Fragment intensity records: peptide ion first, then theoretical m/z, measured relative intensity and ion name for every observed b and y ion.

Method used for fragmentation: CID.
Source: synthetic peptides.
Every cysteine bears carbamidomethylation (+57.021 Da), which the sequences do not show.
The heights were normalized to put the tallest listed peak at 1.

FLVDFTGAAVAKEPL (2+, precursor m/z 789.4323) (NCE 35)
229.155 : 0.142 y2
261.160 : 0.022 b2
358.197 : 0.043 y3
360.228 : 0.012 b3
364.221 : 0.001 y7^2
428.250 : 0.017 y9^2
475.255 : 0.020 b4
486.292 : 0.128 y4
552.308 : 0.004 y11^2
557.329 : 0.192 y5
609.822 : 0.006 y12^2
610.837 : 0.015 b12^2
622.324 : 0.024 b5
656.398 : 0.085 y6
659.356 : 0.037 y13^2
675.359 : 0.081 b13^2
715.898 : 0.015 y14^2
723.885 : 0.154 b14^2
727.435 : 0.064 y7
780.393 : 0.027 b7
798.472 : 0.014 y8
851.430 : 0.048 b8
855.493 : 0.075 y9
922.467 : 0.095 b9
956.541 : 0.060 y10
1021.535 : 0.197 b10
1092.572 : 0.174 b11
1103.609 : 0.038 y11
1218.636 : 0.064 y12
1220.667 : 0.140 b12
1317.705 : 0.032 y13
1349.710 : 1.000 b13
1430.789 : 0.001 y14
1446.763 : 0.001 b14

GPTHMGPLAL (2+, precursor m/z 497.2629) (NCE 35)
132.102 : 0.001 y1
155.081 : 0.001 b2
203.139 : 0.092 y2
256.129 : 0.008 b3
316.223 : 0.004 y3
369.702 : 0.001 y7^2
396.197 : 0.056 b8^2
413.276 : 0.036 y4
431.716 : 1.000 b9^2
468.752 : 0.017 y9^2
470.297 : 0.061 y5
524.229 : 0.045 b5
581.250 : 0.038 b6
601.338 : 0.025 y6
678.303 : 0.009 b7
738.397 : 0.010 y7
791.387 : 0.225 b8
839.444 : 0.009 y8
862.424 : 0.135 b9

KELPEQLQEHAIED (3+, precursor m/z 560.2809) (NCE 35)
186.118 : 0.002 b3^2
258.145 : 0.004 b2
263.087 : 0.072 y2
299.166 : 0.003 b5^2
357.159 : 0.007 y6^2
363.195 : 0.010 b6^2
371.229 : 0.023 b3
376.171 : 0.012 y3
419.737 : 0.015 b7^2
421.188 : 0.021 y7^2
447.209 : 0.021 y4
468.282 : 0.016 b4
477.730 : 0.015 y8^2
483.766 : 0.020 b8^2
541.759 : 0.054 y9^2
548.288 : 0.086 b9^2
584.267 : 0.018 y5
597.324 : 0.011 b5
606.281 : 0.010 y10^2
616.817 : 0.027 b10^2
652.336 : 0.060 b11^2
654.807 : 0.022 y11^2
708.878 : 0.927 b12^2
713.310 : 0.017 y6
725.383 : 0.082 b6
773.399 : 1.000 b13^2
775.870 : 0.035 y13^2
838.467 : 0.005 b7
841.369 : 0.018 y7
954.453 : 0.006 y8
966.525 : 0.001 b8
1082.511 : 0.001 y9
1095.568 : 0.001 b9
1211.554 : 0.001 y10
1232.627 : 0.001 b10

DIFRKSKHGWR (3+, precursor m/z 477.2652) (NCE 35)
175.119 : 0.227 y1
181.103 : 0.023 y2^2
229.118 : 0.065 b2
278.143 : 0.809 y4^2
342.190 : 0.074 y5^2
361.198 : 0.099 y2
374.211 : 0.078 b6^2
376.187 : 0.135 b3
385.706 : 0.216 y6^2
418.220 : 1.000 y3
438.259 : 0.514 b7^2
449.754 : 0.340 y7^2
506.788 : 0.149 b8^2
527.805 : 0.151 y8^2
532.288 : 0.105 b4
535.299 : 0.133 b9^2
555.279 : 0.906 y4
601.339 : 0.664 y9^2
628.338 : 0.237 b10^2
660.383 : 0.207 b5
683.374 : 0.096 y5
747.415 : 0.083 b6
770.406 : 0.101 y6
875.510 : 0.325 b7
898.501 : 0.013 y7
1012.569 : 0.003 b8

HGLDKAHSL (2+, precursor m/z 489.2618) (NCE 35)
195.088 : 0.194 b2
212.103 : 0.001 b4^2
219.134 : 0.061 y2
276.150 : 0.001 b5^2
278.166 : 0.001 y5^2
308.172 : 0.075 b3
311.669 : 0.001 b6^2
335.680 : 0.002 y6^2
356.193 : 0.121 y3
380.198 : 1.000 b7^2
392.222 : 0.034 y7^2
420.732 : 0.146 y8^2
423.714 : 0.780 b8^2
427.230 : 0.043 y4
551.294 : 0.050 b5
555.325 : 0.185 y5
622.331 : 0.121 b6
670.352 : 0.135 y6
759.390 : 0.117 b7
783.436 : 0.162 y7
840.457 : 0.303 y8
846.422 : 0.001 b8

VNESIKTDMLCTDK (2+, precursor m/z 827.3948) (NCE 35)
262.140 : 0.053 y2
343.161 : 0.084 b3
363.187 : 0.106 y3
430.193 : 0.054 b4
441.688 : 0.018 y7^2
444.227 : 0.054 b8^2
492.212 : 0.003 y8^2
523.218 : 0.276 y4
543.277 : 0.123 b5
556.260 : 0.067 y9^2
566.289 : 0.033 b10^2
612.802 : 0.049 y10^2
636.302 : 0.195 y5
646.305 : 0.019 b11^2
656.318 : 0.187 y11^2
671.372 : 0.045 b6
696.828 : 0.048 b12^2
720.839 : 0.223 y12^2
754.342 : 0.094 b13^2
767.343 : 0.513 y6
772.420 : 0.324 b7
777.861 : 0.318 y13^2
882.370 : 0.294 y7
887.447 : 0.318 b8
983.417 : 1.000 y8
1018.487 : 0.058 b9
1111.512 : 0.914 y9
1131.571 : 0.171 b10
1224.596 : 0.161 y10
1291.602 : 0.065 b11
1311.628 : 0.189 y11
1392.650 : 0.077 b12
1440.671 : 0.068 y12
1507.677 : 0.142 b13
1554.714 : 0.007 y13

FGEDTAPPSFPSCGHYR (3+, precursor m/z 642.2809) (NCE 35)
205.097 : 0.018 b2
238.124 : 0.002 y3^2
334.140 : 0.027 b3
338.182 : 0.011 y2
346.650 : 0.001 y5^2
390.166 : 0.003 y6^2
438.693 : 0.094 y7^2
449.167 : 0.114 b4
475.241 : 0.007 y3
512.227 : 0.022 y8^2
532.263 : 0.045 y4
550.214 : 0.070 b5
555.743 : 0.028 y9^2
604.269 : 0.081 y10^2
621.251 : 0.243 b6
652.796 : 1.000 y11^2
688.314 : 0.285 y12^2
692.293 : 0.010 y5
718.304 : 0.006 b7
738.838 : 0.166 y13^2
779.325 : 0.009 y6
794.330 : 0.007 b15^2
796.352 : 0.151 y14^2
815.357 : 0.003 b8
860.873 : 0.066 y15^2
876.378 : 0.082 y7
902.389 : 0.006 b9
1023.447 : 0.009 y8
1049.457 : 0.018 b10
1110.479 : 0.016 y9
1146.510 : 0.002 b11
1207.531 : 0.003 y10

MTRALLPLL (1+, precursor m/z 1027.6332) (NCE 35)
342.239 : 0.121 y3
389.197 : 0.305 b3
455.323 : 0.111 y4
460.234 : 0.146 b4
568.407 : 0.055 y5
573.318 : 0.370 b5
639.444 : 0.013 y6
686.402 : 1.000 b6
783.455 : 0.117 b7
795.545 : 0.241 y7
896.539 : 0.815 b8
896.593 : 0.815 y8